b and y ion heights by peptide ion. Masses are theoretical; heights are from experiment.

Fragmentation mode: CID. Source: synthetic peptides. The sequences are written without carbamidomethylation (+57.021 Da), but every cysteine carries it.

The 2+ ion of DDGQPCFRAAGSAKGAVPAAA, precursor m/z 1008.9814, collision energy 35
329.182; 23% = y4
416.141; 7% = b4
428.250; 6% = y5
513.194; 1% = b5
521.288; 1% = y13²⁺
556.309; 2% = y7
559.738; 2% = b10²⁺
588.249; 3% = b11²⁺
631.765; 1% = b12²⁺
667.283; 2% = b13²⁺
672.873; 2% = y15²⁺
673.225; 6% = b6
684.404; 8% = y8
731.331; 3% = b14²⁺
755.441; 4% = y9
759.841; 6% = b15²⁺
795.360; 11% = b16²⁺
801.414; 35% = y17²⁺
820.293; 5% = b7
842.473; 4% = y10
844.894; 56% = b17²⁺
865.444; 4% = y18²⁺
893.954; 100% = y19²⁺
899.495; 9% = y11
928.939; 19% = b19²⁺
951.468; 77% = y20²⁺
964.458; 48% = b20²⁺
970.532; 5% = y12
976.394; 32% = b8
1041.569; 3% = y13
1047.431; 14% = b9
1118.468; 37% = b10
1175.490; 15% = b11
1197.670; 5% = y14
1262.522; 13% = b12
1333.559; 31% = b13
1344.738; 5% = y15
1461.654; 27% = b14
1518.675; 5% = b15
1589.713; 12% = b16
1601.822; 9% = y17
1688.781; 75% = b17

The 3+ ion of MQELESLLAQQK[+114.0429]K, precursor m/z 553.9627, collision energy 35
260.106; 17% = b2
323.188; 2% = y4²⁺
358.706; 12% = y5²⁺
389.251; 18% = y2
415.248; 20% = y6²⁺
471.790; 3% = y7²⁺
502.233; 4% = b4
515.306; 6% = y8²⁺
517.309; 21% = y3
579.828; 9% = y9²⁺
631.276; 5% = b5
645.368; 33% = y4
700.891; 100% = y11²⁺
716.405; 51% = y5
718.308; 10% = b6
757.388; 19% = b12²⁺
764.920; 33% = y12²⁺
829.489; 12% = y6
831.392; 29% = b7
942.573; 1% = y7
944.476; 7% = b8
1015.513; 1% = b9
1029.605; 1% = y8

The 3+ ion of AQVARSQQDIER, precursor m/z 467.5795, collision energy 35
200.103; 11% = b2
299.171; 4% = b3
435.233; 1% = b8²⁺
438.215; 2% = y7²⁺
516.265; 2% = y8²⁺
532.273; 2% = y4
551.784; 20% = y9²⁺
601.318; 100% = y10²⁺
660.331; 1% = y5

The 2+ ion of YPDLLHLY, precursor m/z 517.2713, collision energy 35
182.081; 9% = y1
261.123; 9% = b2
295.165; 12% = y2
370.192; 19% = b6²⁺
376.150; 5% = b3
426.734; 36% = b7²⁺
432.224; 8% = y3
435.740; 100% = y7²⁺
489.234; 9% = b4
545.308; 9% = y4
602.318; 4% = b5
658.392; 7% = y5
739.377; 29% = b6
773.419; 34% = y6
852.461; 16% = b7
870.472; 24% = y7

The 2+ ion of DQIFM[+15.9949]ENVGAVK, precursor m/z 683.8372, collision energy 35
244.093; 32% = b2
246.181; 6% = y2
317.218; 5% = y3
357.177; 24% = b3
374.240; 21% = y4
473.308; 8% = y5
504.245; 9% = b4
505.752; 5% = y9²⁺
562.294; 22% = y10²⁺
587.351; 11% = y6
626.324; 4% = y11²⁺
651.281; 10% = b5
716.394; 20% = y7
780.323; 6% = b6
863.429; 34% = y8
894.366; 4% = b7
993.435; 19% = b8
1010.498; 100% = y9
1050.456; 5% = b9
1121.493; 14% = b10
1123.582; 42% = y10
1220.562; 21% = b11

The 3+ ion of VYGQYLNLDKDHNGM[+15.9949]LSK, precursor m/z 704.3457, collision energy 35
263.139; 3% = b2
401.697; 2% = y7²⁺
448.219; 2% = b4
459.211; 2% = y8²⁺
523.258; 4% = y9²⁺
551.286; 2% = y5
580.772; 2% = y10²⁺
611.282; 5% = b5
637.314; 3% = y11²⁺
655.325; 2% = b11²⁺
665.329; 6% = y6
694.335; 4% = y12²⁺
723.854; 1% = b12²⁺
724.366; 2% = b6
750.877; 12% = y13²⁺
780.876; 1% = b13²⁺
802.388; 3% = y7
832.409; 22% = y14²⁺
896.438; 5% = y15²⁺
917.415; 3% = y8
924.949; 100% = y16²⁺
939.446; 2% = b16²⁺
982.962; 2% = b17²⁺
1006.481; 19% = y17²⁺